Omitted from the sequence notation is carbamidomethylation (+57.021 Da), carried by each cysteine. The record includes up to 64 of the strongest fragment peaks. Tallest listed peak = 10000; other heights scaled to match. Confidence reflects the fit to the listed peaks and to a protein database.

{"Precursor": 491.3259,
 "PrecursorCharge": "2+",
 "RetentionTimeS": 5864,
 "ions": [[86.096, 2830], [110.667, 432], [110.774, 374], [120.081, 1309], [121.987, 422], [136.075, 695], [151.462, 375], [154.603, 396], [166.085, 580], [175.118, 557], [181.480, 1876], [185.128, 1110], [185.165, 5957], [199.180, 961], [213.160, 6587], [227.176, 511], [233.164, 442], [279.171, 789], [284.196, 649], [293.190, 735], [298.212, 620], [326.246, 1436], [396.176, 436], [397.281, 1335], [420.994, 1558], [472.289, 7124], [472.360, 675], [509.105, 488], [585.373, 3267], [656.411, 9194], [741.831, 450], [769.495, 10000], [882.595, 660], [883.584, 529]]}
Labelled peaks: 86.10 -> imm. L/I | 175.12 -> y1 | 185.13 -> internal IA | 185.17 -> a2 | 199.18 -> internal LI-28 | 213.16 -> b2 | 227.18 -> internal LI | 293.19 -> y5(2+) | 298.21 -> internal LIA | 326.25 -> b3 | 397.28 -> b4 | 472.29 -> y4 | 585.37 -> y5 | 656.41 -> y6 | 769.50 -> y7
Proposed peptide: VLIALPSLR [99%]
Modified residues: none
Error: -1.0 ppm
Bond coverage: 5 of 8
From protein: Cytochrome c oxidase subunit 2 (MT-CO2, P00403)
Protein's organism: Homo sapiens
Specificity: one end was not made by the enzyme
Stretches of unproven order: V1-L2, P6-L8

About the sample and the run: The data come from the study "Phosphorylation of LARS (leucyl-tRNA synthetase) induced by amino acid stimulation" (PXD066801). The sample derives from Homo sapiens. Recorded for this sample: strain: HEK293T; material: cells; genotype: overexpression of FLAG-tagged LARS; extract: anti-FLAG affinity purification, in-gel digest of LARS band. Cleaved with trypsin. The instrument used was Orbitrap Eclipse.